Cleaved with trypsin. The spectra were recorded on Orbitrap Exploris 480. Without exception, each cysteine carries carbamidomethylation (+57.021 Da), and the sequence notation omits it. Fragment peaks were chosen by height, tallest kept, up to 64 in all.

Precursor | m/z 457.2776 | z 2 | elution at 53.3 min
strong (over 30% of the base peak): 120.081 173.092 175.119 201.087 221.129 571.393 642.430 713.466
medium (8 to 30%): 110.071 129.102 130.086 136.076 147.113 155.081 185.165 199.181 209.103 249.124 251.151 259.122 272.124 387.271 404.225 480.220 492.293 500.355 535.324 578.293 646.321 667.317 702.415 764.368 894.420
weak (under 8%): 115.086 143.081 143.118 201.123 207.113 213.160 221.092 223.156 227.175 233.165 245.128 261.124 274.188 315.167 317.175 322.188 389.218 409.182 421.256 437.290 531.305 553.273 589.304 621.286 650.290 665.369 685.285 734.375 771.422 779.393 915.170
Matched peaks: 173.09 is a2, 175.12 is y1, 201.09 is b2, 272.12 is b3, 274.19 is y2, 387.27 is y3, 500.36 is y4, 571.39 is y5, 642.43 is y6, 713.47 is y7
Candidates: {"AEAAALLVR": 0.99}
Mods: none
Molecular formula: C40H72N12O12
Theoretical neutral mass: 912.5393 Da
Error: +1.5 ppm
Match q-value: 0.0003
Observed mass: 912.541 Da
Order taken from the database: A1-E2